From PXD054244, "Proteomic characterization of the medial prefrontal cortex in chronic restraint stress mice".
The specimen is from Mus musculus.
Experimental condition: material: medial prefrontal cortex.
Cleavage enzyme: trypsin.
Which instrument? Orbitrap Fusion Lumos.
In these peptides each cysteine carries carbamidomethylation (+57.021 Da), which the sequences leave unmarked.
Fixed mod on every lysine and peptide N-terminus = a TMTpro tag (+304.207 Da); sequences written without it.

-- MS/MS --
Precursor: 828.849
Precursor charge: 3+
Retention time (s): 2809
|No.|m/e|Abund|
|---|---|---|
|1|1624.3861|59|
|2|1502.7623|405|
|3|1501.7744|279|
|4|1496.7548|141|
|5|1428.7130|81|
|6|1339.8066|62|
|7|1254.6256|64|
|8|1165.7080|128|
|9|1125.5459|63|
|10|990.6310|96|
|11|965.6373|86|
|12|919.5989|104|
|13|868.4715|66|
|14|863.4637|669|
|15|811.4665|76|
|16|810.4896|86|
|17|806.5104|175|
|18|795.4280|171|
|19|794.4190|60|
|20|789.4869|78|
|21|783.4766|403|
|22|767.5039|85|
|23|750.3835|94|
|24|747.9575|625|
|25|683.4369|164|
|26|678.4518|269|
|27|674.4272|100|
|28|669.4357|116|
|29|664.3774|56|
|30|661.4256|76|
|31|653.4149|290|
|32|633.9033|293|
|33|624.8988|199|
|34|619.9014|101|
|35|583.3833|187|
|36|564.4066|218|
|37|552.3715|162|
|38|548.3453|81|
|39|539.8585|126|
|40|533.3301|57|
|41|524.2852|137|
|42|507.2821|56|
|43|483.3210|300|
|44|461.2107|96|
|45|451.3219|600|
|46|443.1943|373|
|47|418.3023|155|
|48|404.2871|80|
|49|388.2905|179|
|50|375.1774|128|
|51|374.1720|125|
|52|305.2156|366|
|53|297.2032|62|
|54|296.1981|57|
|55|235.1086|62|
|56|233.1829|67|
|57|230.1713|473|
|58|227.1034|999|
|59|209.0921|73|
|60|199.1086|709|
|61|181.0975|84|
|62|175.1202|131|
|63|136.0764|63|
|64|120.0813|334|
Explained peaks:
305.2156 intact tag
418.3023 b1
451.3219 y1
483.3210 b3^2
539.8585 b4^2
564.4066 y2
583.3833 b5^2
624.8988 b6-H2O^2
633.9033 b6^2
661.4256 y3-NH3
674.4272 b7-H2O^2
678.4518 y3
683.4369 b7^2
747.9575 b8^2
783.4766 b9^2
789.4869 y4-NH3
806.5104 y4
919.5989 y5
965.6373 b3
990.6310 y6
Peptide: IKDLSTVEALQNLK (prob. 0.99)
Modifications: only the fixed ones
Molecular formula: C93[13C]21H197N21[15N]6O32
Theoretical neutral mass: 2483.5145 Da
Share of listed intensity explained: 37%
Cleavages seen: 12 of 13
Stretches of unproven order: K2-D3
Further peaks fit a co-eluting peptide: VEFDLPEYSVR [z=2] - y1 175.1202, y4 524.2852, b2 533.3301, y6 750.3835, b4 795.4280, y7 863.4637